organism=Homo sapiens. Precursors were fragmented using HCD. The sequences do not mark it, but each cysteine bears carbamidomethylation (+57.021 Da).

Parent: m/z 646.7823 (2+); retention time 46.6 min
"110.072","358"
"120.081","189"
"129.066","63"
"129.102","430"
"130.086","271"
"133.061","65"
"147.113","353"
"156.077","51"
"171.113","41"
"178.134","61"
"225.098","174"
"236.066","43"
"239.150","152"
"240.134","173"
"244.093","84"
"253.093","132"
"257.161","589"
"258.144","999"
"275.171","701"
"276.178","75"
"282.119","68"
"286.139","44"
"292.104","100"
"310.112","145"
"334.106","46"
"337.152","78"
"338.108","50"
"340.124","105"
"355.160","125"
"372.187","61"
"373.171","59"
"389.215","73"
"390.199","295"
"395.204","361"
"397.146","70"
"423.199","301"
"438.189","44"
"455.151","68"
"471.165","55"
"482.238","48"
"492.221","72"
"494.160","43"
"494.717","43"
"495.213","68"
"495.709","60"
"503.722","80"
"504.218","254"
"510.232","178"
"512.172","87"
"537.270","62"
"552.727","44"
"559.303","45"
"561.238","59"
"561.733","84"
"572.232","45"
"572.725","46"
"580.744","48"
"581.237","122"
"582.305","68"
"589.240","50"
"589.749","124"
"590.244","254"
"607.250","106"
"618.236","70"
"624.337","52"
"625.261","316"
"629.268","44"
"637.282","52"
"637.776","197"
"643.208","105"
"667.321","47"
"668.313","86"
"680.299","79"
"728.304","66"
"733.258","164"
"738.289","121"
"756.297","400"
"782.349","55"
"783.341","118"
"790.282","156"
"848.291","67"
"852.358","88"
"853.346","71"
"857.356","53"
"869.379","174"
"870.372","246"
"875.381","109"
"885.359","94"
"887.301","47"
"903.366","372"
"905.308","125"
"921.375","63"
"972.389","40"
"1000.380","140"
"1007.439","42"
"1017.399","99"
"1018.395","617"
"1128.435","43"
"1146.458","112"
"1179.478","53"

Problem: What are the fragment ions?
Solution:
147.113  y1
275.171  y2
390.199  y3
537.270  y4
668.313  y5
783.341  y6
870.372  y7
1007.439  y8
504.218  y8++
561.733  y9++
1179.478  y10
590.244  y10++
171.113  b2
286.139  b3
423.199  b4
510.232  b5
625.261  b6
756.297  b7
903.366  b8
1018.395  b9
1146.458  b10
129.102  y1-H2O
130.086  y1-NH3
257.161  y2-H2O
372.187  y3-H2O
373.171  y3-NH3
852.358  y7-H2O
853.346  y7-NH3
495.213  y8-H2O++
495.709  y8-NH3++
552.727  y9-H2O++
581.237  y10-H2O++
492.221  b5-H2O
607.250  b6-H2O
738.289  b7-H2O
885.359  b8-H2O
1000.380  b9-H2O
1128.435  b10-H2O
258.144  a3
395.204  a4
482.238  a5
728.304  a7
875.381  a8
637.776  prec-H2O++
225.098  int. HS
244.093  int. N(deam)Q
253.093  int. DH
334.106  int. SDM
340.124  int. DHS
397.146  int. GDHS
455.151  int. DHSD
471.165  int. HSDM
110.072  H immonium
120.081  F immonium

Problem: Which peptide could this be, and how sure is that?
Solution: IGDHSDMFN(deam)QK [very strong]

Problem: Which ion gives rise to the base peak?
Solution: Identity of m/z 258.144: a3 - the first 3 residues (IGD), charge 1+, minus CO.

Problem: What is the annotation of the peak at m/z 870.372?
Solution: The signal at m/z 870.372 corresponds to y7, namely the last 7 residues (SDMFNQK), charge 1+.

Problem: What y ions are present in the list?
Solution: y1, y2, y3, y4, y5, y6, y7, y8, y9 and y10.

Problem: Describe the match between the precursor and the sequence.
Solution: The computed m/z is 646.7824; the error is therefore -0.2 ppm.